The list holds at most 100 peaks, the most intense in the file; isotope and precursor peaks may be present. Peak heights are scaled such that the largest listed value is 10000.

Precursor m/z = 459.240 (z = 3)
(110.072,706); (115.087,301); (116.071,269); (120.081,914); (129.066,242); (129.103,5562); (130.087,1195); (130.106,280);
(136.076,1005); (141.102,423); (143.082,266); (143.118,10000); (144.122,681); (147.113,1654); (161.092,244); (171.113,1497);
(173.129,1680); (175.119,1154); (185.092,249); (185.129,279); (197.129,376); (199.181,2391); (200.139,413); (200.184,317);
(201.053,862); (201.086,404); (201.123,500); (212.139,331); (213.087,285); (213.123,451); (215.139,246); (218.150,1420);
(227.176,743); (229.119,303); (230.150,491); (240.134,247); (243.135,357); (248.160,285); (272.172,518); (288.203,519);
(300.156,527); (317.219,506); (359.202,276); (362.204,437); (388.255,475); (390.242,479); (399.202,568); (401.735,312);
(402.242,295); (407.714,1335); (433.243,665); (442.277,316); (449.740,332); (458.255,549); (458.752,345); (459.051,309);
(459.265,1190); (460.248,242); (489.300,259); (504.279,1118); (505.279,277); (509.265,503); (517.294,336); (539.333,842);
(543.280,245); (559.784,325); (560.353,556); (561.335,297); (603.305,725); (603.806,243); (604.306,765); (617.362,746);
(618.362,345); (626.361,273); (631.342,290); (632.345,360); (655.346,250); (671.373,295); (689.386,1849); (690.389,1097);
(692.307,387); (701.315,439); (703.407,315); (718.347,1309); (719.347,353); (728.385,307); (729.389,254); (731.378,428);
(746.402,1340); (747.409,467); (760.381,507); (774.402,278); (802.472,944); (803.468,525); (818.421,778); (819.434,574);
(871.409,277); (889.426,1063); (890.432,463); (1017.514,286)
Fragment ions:
| m/z | ion |
|---|---|
| 147.113 | y1 +K |
| 218.150 | y2 +A |
| 317.219 | y3 +V |
| 388.255 | y4 +A |
| 517.294 | y5 +E |
| 631.342 | y6 +N |
| 760.381 | y7 +E |
| 889.426 | y8 +E |
| 1017.514 | y9 +K |
| 509.265 | y9^2+ |
| 559.784 | y10^2+ +T |
| 603.305 | y11^2+ +S |
| 171.113 | b1 +(+57.02)-L |
| 129.103 | y1-18 |
| 130.087 | y1-17 |
| 200.139 | y2-18 |
| 201.123 | y2-17 |
| 871.409 | y8-18 |
| 240.134 | b2-18 |
| 300.156 | b5-17^2+ |
| 143.118 | a1 |
| 230.150 | a2 |
| 130.106 | y1-18 M+1 |
| 144.122 | a1 M+1 |
| 603.806 | y11^2+ M+1 |
| 890.432 | y8 M+1 |
Proposed sequence: (+57.02)-LSTKEENEAVAK 90%
PTMs: carbamidomethylation on the N-terminus
Elemental formula: C57H98N16O23
Theoretical neutral mass: 1374.6991 Da
Explained intensity: 42%
Organism: Tenebrio molitor
Residues whose order the peaks leave open: none

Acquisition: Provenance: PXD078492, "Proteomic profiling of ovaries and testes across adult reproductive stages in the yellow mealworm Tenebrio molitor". Organism: Tenebrio molitor. Experimental condition: material: ovary; time: 1 days post-eclosion. Digestion protease: trypsin. Run on Q Exactive HF, fragmented with HCD.